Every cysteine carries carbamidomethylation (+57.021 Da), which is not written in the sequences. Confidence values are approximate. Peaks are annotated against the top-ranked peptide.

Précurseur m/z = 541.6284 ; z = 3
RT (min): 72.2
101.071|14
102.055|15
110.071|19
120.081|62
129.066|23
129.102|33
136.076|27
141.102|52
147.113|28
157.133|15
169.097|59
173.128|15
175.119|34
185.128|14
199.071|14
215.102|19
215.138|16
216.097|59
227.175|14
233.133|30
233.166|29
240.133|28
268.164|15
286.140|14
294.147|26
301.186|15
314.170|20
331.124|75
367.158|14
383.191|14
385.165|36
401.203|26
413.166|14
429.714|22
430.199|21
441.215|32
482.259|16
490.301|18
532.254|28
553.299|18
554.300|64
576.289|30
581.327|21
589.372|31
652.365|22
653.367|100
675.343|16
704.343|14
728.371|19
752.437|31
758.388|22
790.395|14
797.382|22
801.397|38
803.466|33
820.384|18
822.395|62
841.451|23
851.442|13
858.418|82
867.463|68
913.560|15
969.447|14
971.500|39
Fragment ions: y7 = 858.42 | b2 = 169.10 | a2 = 141.10 | y8 = 971.50 | y6 = 801.40 | y1 = 175.12 | y4 = 576.29 | b3 = 240.13 | immonium Y = 136.08 | y6++ = 401.20 | y7++ = 429.71 | b7 = 652.37 | internal PAVDVV = 581.33 | internal VDV = 314.17 | immonium H = 110.07 | b6 = 553.30 | internal PAVDV = 482.26 | internal PAV = 268.16 | internal AVD = 286.14 | y5 = 704.34 | internal PAVD = 383.19 | immonium Q = 101.07
ID: APAVDVVIGPQTYHR, 99%
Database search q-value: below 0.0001; Measured neutral mass: 1621.863 Da; Order not fixed by the main ion series: A1-P2, V4-V6, T12-H14

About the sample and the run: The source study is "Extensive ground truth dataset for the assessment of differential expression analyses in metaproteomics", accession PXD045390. Digested with trypsin. Fragmentation: HCD; instrument: Orbitrap Exploris 480.